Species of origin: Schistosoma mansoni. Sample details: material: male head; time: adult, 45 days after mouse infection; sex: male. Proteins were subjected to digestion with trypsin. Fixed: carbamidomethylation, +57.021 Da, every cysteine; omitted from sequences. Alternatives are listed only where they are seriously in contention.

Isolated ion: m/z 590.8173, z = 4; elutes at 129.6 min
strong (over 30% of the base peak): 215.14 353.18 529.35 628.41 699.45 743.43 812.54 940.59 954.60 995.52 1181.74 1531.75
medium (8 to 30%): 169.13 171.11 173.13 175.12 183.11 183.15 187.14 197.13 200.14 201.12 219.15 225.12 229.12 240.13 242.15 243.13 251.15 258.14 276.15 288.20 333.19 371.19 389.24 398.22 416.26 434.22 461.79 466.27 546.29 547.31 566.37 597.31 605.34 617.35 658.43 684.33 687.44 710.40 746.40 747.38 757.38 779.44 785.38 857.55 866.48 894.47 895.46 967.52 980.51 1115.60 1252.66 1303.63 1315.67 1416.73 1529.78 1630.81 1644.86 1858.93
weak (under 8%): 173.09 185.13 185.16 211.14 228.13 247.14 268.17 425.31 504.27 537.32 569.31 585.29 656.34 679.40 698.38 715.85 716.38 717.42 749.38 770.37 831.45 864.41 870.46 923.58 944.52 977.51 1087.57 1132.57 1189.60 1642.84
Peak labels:
  276.15 y2
  389.24 y3
  504.27 y4
  617.35 y5
  831.45 y7
  944.52 y8
  1115.60 y10
  1252.66 y11
  215.14 b2
  785.38 b7
  995.52 b9
  1416.73 b13
  1529.78 b14
  1644.86 b15
  258.14 y2-H2O
  779.44 y14-H2O++
  197.13 b2-H2O
  977.51 b9-H2O
  546.29 b10-NH3++
  187.14 a2
  757.38 a7
  967.52 a9
First choice: LTDDRPSIPLHGNLDVLDLEK (99%)
Precursor mass error: +0.7 ppm
Bonds covered: 12 of 20
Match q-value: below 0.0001
Order taken from the database: L1-T2, D3-S7, I8-P9, G12-N13, E20-K21